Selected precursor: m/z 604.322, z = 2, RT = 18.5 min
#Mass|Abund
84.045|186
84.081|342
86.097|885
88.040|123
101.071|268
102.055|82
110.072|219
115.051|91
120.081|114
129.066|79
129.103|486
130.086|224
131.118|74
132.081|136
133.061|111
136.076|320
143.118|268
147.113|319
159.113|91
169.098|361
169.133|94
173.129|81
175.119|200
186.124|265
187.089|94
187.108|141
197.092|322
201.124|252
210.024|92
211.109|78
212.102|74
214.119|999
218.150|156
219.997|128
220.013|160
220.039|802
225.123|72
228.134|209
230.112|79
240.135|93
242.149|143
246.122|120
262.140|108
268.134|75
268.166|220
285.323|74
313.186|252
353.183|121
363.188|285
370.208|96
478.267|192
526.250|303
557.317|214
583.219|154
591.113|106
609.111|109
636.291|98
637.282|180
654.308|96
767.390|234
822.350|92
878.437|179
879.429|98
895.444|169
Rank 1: VNVQIQYTDK, high, 99%
Mods: none
Formula: C53H86N14O18
Matched intensity: 53%
Protein: Translation elongation factor P/YeiP central domain-containing protein (PF3D7_0913400, Q8I318)
Location: 99-108
Taxon: Plasmodium falciparum
Neutral mass: 1206.629 Da
Order not shown by the fragments: V1-N2
Peak annotations: 147.113 y1; 262.140 y2; 363.188 y3; 526.250 y4; 654.308 y5; 767.390 y6; 895.444 y7; 214.119 b2; 313.186 b3; 129.103 y1-H2O; 130.086 y1-NH3; 637.282 y5-NH3; 197.092 b2-NH3; 186.124 a2; 228.134 internal VQ; 242.149 internal QI; 370.208 internal QIQ; 84.045 imm(Q-NH3); 84.081 imm(K-NH3); 86.097 imm(L/I); 88.040 imm(D); 101.071 imm(Q); 136.076 imm(Y)

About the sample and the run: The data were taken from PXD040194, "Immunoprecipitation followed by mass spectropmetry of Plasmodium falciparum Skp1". The sample was prepared from Plasmodium falciparum 3D7. Digestion protease: trypsin. Run on Q Exactive HF, fragmented with HCD.